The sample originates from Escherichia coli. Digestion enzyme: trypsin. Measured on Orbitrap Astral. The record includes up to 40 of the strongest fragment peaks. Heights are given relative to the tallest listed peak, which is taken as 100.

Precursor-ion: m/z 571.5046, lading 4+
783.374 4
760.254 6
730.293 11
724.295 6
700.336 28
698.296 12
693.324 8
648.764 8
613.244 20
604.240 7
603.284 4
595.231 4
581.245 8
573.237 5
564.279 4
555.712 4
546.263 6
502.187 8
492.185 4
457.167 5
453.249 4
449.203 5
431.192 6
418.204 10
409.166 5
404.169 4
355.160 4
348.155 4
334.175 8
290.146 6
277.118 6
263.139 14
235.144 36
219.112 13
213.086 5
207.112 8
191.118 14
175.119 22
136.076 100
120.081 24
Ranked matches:
1. YVAFETIYAPEQM[Oxidation]PGQQDR + an aluminium ion in place of three protons (+23.958 Da) (site open) (prob. 90%)
Organism: Escherichia coli
Neutral mass: 2281.989 Da
Identified fragments:
imm. F: 120.081
imm. Y: 136.076
y(1): 175.119
AF-CO internal: 191.118
AF internal: 219.112
a(2): 235.144
b(2): 263.139
FE internal: 277.118
y(2): 290.146
b(3): 334.175
AFE internal: 348.155
y(3): 418.204
AFET internal: 449.203
y(4): 546.263
y(9)-H2O^2: 555.712
y(10)-CH4SO^2: 581.245
y(5): 603.284
y(10)-H2O^2: 604.240
y(10)^2: 613.244
y(11)^2: 648.764
b(6)-H2O: 693.324
y(12)-CH4SO^2: 698.296
y(6): 700.336
y(12)^2: 730.293
y(7)-CH4SO: 783.374